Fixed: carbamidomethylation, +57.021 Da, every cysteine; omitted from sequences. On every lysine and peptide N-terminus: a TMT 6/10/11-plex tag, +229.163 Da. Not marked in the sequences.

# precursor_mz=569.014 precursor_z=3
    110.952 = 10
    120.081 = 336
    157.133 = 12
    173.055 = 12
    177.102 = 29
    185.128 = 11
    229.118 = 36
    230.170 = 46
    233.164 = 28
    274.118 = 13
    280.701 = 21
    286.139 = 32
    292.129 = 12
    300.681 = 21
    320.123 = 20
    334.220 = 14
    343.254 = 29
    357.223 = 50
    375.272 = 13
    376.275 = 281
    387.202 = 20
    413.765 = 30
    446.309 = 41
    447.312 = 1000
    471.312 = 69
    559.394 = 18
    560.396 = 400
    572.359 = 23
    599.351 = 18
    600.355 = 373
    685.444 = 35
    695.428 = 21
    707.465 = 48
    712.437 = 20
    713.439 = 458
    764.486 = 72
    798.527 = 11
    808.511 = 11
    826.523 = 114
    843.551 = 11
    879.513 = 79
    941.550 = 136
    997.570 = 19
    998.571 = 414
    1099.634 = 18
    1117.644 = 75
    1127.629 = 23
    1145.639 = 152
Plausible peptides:
1. LQELLDGFIAK (prob. 0.99)
Modified residues: only the fixed ones | Chemical formula: C74[13C]8H135N15[15N]2O21 | Share of listed intensity explained: 92% | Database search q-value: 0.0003 | From protein: Eukaryotic translation initiation factor 5-like protein (CTHT_0024540, G0S5E7) | Location: 87-97 | Organism: Chaetomium thermophilum | Measured neutral mass: 1704.020 Da | Residues the ladder does not order: none
Assigned peaks: Imm-F = 120.081 | internal IA-CO = 157.133 | internal DG = 173.055 | internal IA = 185.128 | internal LD = 229.118 | whole tag = 230.170 | y3^2 = 280.701 | internal LDG = 286.139 | internal DGF = 320.123 | b1 = 343.254 | y1 = 376.275 | y2 = 447.312 | b2 = 471.312 | y3 = 560.396 | a3 = 572.359 | b3 = 600.355 | a4 = 685.444 | b4-H2O = 695.428 | y4 = 707.465 | b4 = 713.439 | y5 = 764.486 | a5 = 798.527 | b5-H2O = 808.511 | b5 = 826.523 | y6 = 879.513 | b6 = 941.550 | b7 = 998.571 | a8 = 1117.644 | b8-H2O = 1127.629 | b8 = 1145.639

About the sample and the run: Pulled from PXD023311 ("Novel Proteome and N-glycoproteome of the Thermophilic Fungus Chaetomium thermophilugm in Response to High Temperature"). Species: Thermochaetoides thermophila. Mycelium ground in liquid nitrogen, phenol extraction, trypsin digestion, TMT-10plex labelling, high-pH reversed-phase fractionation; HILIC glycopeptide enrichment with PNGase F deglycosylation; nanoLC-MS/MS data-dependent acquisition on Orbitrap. Sample conditions: strain: CGMCC 3.17990; material: mycelium; medium: CCM medium; time: 3 days growth; temperature: 30, 50 and 55 °C mixed in one TMT set; fraction: 18. Enzymatic digestion was performed using trypsin. Tandem mass spectra were obtained on Q Exactive Plus by means of HCD fragmentation.